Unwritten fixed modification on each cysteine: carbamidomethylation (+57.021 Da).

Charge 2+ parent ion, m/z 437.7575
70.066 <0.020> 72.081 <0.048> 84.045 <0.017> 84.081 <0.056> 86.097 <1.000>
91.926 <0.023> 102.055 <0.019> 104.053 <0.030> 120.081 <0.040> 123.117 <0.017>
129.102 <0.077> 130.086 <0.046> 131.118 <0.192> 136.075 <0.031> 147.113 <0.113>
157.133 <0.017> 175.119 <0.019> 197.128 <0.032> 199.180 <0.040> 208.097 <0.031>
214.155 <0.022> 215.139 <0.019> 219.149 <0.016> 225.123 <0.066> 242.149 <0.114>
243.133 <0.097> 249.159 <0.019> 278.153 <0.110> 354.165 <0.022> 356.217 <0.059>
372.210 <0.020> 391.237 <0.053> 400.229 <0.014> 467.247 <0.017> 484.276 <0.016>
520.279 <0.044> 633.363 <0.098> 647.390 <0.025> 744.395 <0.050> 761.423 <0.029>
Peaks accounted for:
y1 +K	147.113
y2 +M	278.153
y3 +I	391.237
y4 +Q[Deamidated]	520.279
y5 +I	633.363
y6 +Q	761.423
b2 +LQ	242.149
b4 +IQ[Deamidated]	484.276
y1-H2O	129.102
y1-NH3	130.086
y6-NH3	744.395
b2-NH3	225.123
b4-NH3	467.247
a2	214.155
IQ[Deamidated]-CO internal	215.139
IQ[Deamidated] internal	243.133
IQ[Deamidated]I internal	356.217
immonium Q-NH3	84.045
immonium K-NH3	84.081
immonium L/I	86.097
immonium M	104.053
Candidate: LQIQ[Deamidated]IMK, probability 0.99
Formula: C39H71N9O11S; Precursor mass error: +1.2 ppm; Explained intensity: 77%; Bond coverage: 6 of 6; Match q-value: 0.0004; Protein: Phenylacetate-coenzyme A ligase (paaK, L7VIC2); Order not shown by the fragments: none

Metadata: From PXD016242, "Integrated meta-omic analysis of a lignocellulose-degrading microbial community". Peptides were produced with trypsin as the protease. MS instrument: Q Exactive | fragmentation: HCD.